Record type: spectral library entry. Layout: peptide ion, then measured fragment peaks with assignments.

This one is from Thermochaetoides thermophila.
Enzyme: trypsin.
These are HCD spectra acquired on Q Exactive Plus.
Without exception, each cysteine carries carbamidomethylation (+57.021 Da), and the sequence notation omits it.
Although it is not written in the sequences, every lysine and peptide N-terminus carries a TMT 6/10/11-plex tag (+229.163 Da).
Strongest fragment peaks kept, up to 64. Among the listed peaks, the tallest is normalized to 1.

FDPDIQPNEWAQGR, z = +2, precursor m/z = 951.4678
105.72(0.03),
105.72(0.02),
105.77(0.03),
105.78(0.02),
110.07(0.02),
112.09(0.02) "imm(R-NH3)",
120.08(0.02) "imm(F)",
136.08(0.03),
156.74(0.03),
158.09(0.02) "y1-NH3",
159.09(0.03) "imm(W)",
173.15(0.02),
173.46(0.06),
173.47(0.09),
175.12(0.06) "y1",
230.17(0.26) "whole tag",
232.14(0.04) "y2",
248.18(0.06),
341.14(0.05) "internal PNE",
349.24(0.08) "a1",
360.20(0.02) "y3",
376.28(0.04),
377.24(0.11) "b1",
420.28(0.05),
431.23(0.04) "y4",
459.24(0.03),
491.26(0.05),
492.26(1.00) "b2",
527.22(0.02) "internal PNEW",
598.26(0.02) "internal PNEWA",
607.34(0.02),
617.31(0.13) "y5",
704.34(0.33) "b4",
726.32(0.02) "internal PNEWAQ",
737.43(0.02),
746.35(0.02) "y6",
817.43(0.11) "b5",
897.95(0.03),
917.49(0.05) "a6",
936.53(0.03),
936.86(0.06),
937.20(0.03),
940.43(0.04) "y8-NH3",
942.46(0.04) "p-H2O++",
942.96(0.07) "p-NH3++",
945.49(0.27) "b6",
946.01(0.02),
957.45(0.28) "y8",
1067.50(0.02) "y9-H2O",
1068.48(0.03) "y9-NH3",
1085.51(0.09) "y9",
1156.58(0.02) "b8",
1198.59(0.35) "y10",
1285.63(0.08) "b9",
1296.59(0.02) "y11-NH3",
1313.62(0.02) "y11",
1314.63(0.03) "y11 M+1",
1393.65(0.06) "y12-NH3",
1410.67(0.79) "y12",
1525.70(0.06) "y13",
1672.76(0.03),
1744.79(0.02),
1745.81(0.05),
1747.81(0.07)
Conf.: confident, 99%

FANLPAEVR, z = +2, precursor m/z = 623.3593
110.07(0.03),
141.10(0.04),
147.08(0.03),
158.09(0.04) "y1-NH3",
159.09(0.05),
169.10(0.05),
173.46(0.04),
175.12(0.21) "y1",
230.17(0.46) "whole tag",
248.18(0.04),
257.16(0.05) "y2-NH3",
274.19(0.45) "y2",
298.14(0.06) "internal PAE",
315.26(0.03),
333.21(0.05),
343.25(0.05),
349.24(0.07) "a1",
361.21(0.11),
376.27(0.09),
377.24(0.10) "b1",
386.73(0.03),
420.28(0.02) "a2",
432.25(0.13),
448.27(0.08) "b2",
472.32(0.05),
473.33(1.00),
517.34(0.04),
536.22(0.02),
543.33(0.06),
544.29(0.05),
545.33(0.17),
554.29(0.07) "y5-NH3",
562.32(0.23) "b3",
571.32(0.13) "y5",
588.35(0.06),
614.85(0.06) "p-NH3++",
647.41(0.11) "a4",
657.37(0.07),
658.42(0.07),
675.40(0.39) "b4",
684.40(0.04) "y6",
701.44(0.05),
758.47(0.03),
772.44(0.04),
773.44(0.73),
790.49(0.03),
798.44(0.08) "y7",
814.52(0.03),
843.49(0.09) "b6",
844.48(0.03),
862.46(0.04),
869.48(0.19) "y8",
885.56(0.04),
903.57(0.07),
914.49(0.03),
944.54(0.05) "a7",
972.53(0.34) "b7",
975.54(0.02),
1016.54(0.13),
1071.59(0.06),
1087.58(0.12),
1088.58(0.39),
1090.59(0.25),
1091.59(0.35)
Conf.: confident, 99%

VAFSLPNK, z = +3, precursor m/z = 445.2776
104.05(0.01),
115.09(0.02),
120.08(0.07) "imm(F)",
149.04(0.01),
167.06(0.04),
167.08(0.03),
173.15(0.01),
173.46(0.01),
184.11(0.02) "internal PN-CO",
212.10(0.05) "internal PN",
213.09(0.01),
217.10(0.01),
225.04(0.02),
230.11(0.01),
230.17(0.29) "whole tag",
285.68(0.09) "y3-NH3++",
293.69(0.01),
294.19(0.40) "y3++",
301.24(0.09) "a1",
308.69(0.02),
313.24(0.02),
317.20(0.02),
329.24(0.19) "b1",
330.27(0.03),
341.02(0.02),
343.00(0.01),
359.03(0.22),
372.28(0.03) "a2",
375.27(0.01),
376.27(0.35) "y1",
386.26(0.01),
399.27(0.02),
400.27(0.39) "b2",
432.25(0.01),
433.25(0.02),
456.26(0.02),
458.28(0.03),
473.29(0.13) "y2-NH3",
489.32(0.03),
490.32(0.81) "y2",
500.30(0.02),
501.29(0.04),
519.35(0.09) "a3",
546.34(0.02),
547.34(0.57) "b3",
554.35(0.01),
569.36(0.02) "y3-H2O",
570.34(0.03) "y3-NH3",
571.36(0.03),
586.37(0.04),
587.37(0.94) "y3",
589.82(0.01),
590.83(0.01),
604.36(0.03),
606.38(0.19) "a4",
615.36(0.02),
616.36(0.58) "b4-H2O",
633.37(0.04),
634.37(1.00) "b4",
657.40(0.02),
701.46(0.03),
719.46(0.10) "a5",
729.45(0.06) "b5-H2O",
747.46(0.10) "b5"
Conf.: confident, 99%